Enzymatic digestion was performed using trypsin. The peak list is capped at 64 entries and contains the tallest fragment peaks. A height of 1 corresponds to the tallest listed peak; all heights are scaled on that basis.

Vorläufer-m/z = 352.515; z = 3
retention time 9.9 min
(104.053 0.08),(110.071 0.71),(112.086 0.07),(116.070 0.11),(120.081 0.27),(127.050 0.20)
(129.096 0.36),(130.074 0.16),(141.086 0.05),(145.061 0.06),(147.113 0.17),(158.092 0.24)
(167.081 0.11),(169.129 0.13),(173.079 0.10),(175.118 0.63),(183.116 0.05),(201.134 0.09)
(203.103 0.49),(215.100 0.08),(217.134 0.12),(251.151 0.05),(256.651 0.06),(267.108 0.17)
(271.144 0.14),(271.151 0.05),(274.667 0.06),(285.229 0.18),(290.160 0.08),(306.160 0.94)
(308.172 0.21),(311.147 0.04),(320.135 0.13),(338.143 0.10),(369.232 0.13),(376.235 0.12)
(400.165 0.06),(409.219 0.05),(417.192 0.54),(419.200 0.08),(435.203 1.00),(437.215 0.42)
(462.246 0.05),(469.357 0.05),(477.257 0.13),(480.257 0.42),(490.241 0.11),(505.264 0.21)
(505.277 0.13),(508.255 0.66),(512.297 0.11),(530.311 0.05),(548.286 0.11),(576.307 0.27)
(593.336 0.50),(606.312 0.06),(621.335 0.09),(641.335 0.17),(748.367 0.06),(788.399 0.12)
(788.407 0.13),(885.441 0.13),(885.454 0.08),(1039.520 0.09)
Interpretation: GIHEALEMR
Estimated confidence: 99%
Modifications: none; Molecular formula: C44H74N14O14S; Monoisotopic mass: 1054.5230 Da; Intensity explained: 53%; Bond coverage: 6 of 8; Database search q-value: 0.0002; Neutral mass: 1054.523 Da; Order not shown by the fragments: G1-H3
What each peak is:
(104.053 0.08) "M immonium",(110.071 0.71) "H immonium",(112.086 0.07) "R-NH3 immonium",(116.070 0.11) "none",(120.081 0.27) "none",(127.050 0.20) "none"
(129.096 0.36) "none",(130.074 0.16) "none",(141.086 0.05) "none",(145.061 0.06) "none",(147.113 0.17) "none",(158.092 0.24) "y1-NH3"
(167.081 0.11) "none",(169.129 0.13) "none",(173.079 0.10) "none",(175.118 0.63) "y1",(183.116 0.05) "none",(201.134 0.09) "none"
(203.103 0.49) "none",(215.100 0.08) "none",(217.134 0.12) "none",(251.151 0.05) "internal IH",(256.651 0.06) "none",(267.108 0.17) "internal HE"
(271.144 0.14) "none",(271.151 0.05) "none",(274.667 0.06) "none",(285.229 0.18) "none",(290.160 0.08) "b3-H2O",(306.160 0.94) "y2"
(308.172 0.21) "b3",(311.147 0.04) "none",(320.135 0.13) "none",(338.143 0.10) "none",(369.232 0.13) "none",(376.235 0.12) "none"
(400.165 0.06) "none",(409.219 0.05) "a4",(417.192 0.54) "y3-H2O",(419.200 0.08) "b4-H2O",(435.203 1.00) "y3",(437.215 0.42) "b4"
(462.246 0.05) "none",(469.357 0.05) "none",(477.257 0.13) "none",(480.257 0.42) "a5",(490.241 0.11) "b5-H2O",(505.264 0.21) "none"
(505.277 0.13) "none",(508.255 0.66) "b5",(512.297 0.11) "none",(530.311 0.05) "none",(548.286 0.11) "y4",(576.307 0.27) "none"
(593.336 0.50) "none",(606.312 0.06) "none",(621.335 0.09) "b6",(641.335 0.17) "none",(748.367 0.06) "y6",(788.399 0.12) "none"
(788.407 0.13) "none",(885.441 0.13) "none",(885.454 0.08) "none",(1039.520 0.09) "none"